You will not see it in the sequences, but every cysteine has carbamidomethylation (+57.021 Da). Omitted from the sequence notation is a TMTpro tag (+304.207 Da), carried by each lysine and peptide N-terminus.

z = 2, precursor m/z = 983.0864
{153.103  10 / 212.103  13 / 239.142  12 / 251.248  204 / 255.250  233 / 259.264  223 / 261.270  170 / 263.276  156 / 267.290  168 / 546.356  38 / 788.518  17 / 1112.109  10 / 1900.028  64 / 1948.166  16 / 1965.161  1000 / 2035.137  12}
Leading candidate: AGIPNLITADMIK - 45%
Peak labels:
b3	546.356
precursor	1965.161

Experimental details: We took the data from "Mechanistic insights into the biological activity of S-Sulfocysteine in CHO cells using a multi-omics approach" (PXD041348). This one is from Cricetulus griseus. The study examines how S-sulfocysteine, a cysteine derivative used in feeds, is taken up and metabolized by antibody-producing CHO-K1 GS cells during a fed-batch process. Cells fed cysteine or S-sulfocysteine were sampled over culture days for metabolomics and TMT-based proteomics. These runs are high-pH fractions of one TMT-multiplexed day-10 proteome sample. Experimental condition: run type: fraction series; strain: CHO-K1 GS; material: cells; extract: tryptic peptides, high pH reversed-phase fraction; fraction: fraction 4. The digestion used trypsin. Mass spectrometer: timsTOF Pro.